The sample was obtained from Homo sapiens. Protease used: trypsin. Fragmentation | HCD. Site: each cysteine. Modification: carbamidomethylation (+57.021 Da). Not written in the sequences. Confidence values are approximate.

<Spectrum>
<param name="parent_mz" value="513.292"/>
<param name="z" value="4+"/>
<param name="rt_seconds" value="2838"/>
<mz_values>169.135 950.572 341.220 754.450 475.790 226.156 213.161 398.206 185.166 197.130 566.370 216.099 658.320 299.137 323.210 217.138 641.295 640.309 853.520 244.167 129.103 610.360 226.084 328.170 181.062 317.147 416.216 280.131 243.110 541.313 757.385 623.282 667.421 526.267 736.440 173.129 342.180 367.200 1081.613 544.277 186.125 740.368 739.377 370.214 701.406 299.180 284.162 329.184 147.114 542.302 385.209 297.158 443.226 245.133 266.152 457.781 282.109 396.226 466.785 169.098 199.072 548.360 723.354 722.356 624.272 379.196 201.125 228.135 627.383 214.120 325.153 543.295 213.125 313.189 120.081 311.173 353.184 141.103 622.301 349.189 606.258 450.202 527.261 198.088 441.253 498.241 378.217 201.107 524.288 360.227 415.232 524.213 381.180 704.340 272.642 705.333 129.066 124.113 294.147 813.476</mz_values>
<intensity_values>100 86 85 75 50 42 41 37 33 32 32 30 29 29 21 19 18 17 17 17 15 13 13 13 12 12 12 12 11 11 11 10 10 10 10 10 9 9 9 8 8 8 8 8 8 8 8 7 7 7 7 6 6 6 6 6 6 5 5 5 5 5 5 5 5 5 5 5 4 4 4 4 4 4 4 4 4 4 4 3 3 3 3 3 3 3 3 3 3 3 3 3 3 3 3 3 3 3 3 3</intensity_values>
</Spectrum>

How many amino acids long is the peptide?
Residue count: 19.

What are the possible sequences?
SQTVQNVVLMPVSTPKPPK
Reliability: almost certain
Other possibilities: none in contention

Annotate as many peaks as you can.
129.103: y1-H2O, 147.114: y1, 169.135: internal PV-CO, 173.129: internal TV-CO, 185.166: internal VL-CO, 186.125: internal NV-CO, 197.130: internal PV, 198.088: b2-H2O, 199.072: b2-NH3, 201.125: internal TV, 213.161: internal VL, 214.120: internal NV, 216.099: b2, 217.138: internal LM-CO, 226.156: y2-H2O, 228.135: internal VQ, 243.110: internal QN, 244.167: y2, 245.133: internal LM, 266.152: internal PVS-H2O, 284.162: internal PVS, 299.137: b3-H2O, 311.173: internal QTV-H2O, 313.189: internal NVV, 317.147: b3, 323.210: y3-H2O, 328.170: internal MPV, 329.184: internal QTV, 341.220: y3, 342.180: internal VQN, 385.209: internal PVST, 398.206: b4-H2O, 416.216: b4, 441.253: internal VLMP, 443.226: internal TVQN, 466.785: y9-H2O 2+, 475.790: y9 2+, 526.267: b5-H2O, 541.313: y10 2+, 544.277: b5, 566.370: y5, 610.360: internal PVSTPK, 640.309: b6-H2O, 641.295: b6-NH3, 658.320: b6, 667.421: y6, 736.440: y7-H2O, 739.377: b7-H2O, 740.368: b7-NH3, 754.450: y7, 757.385: b7, 853.520: y8, 950.572: y9, 1081.613: y10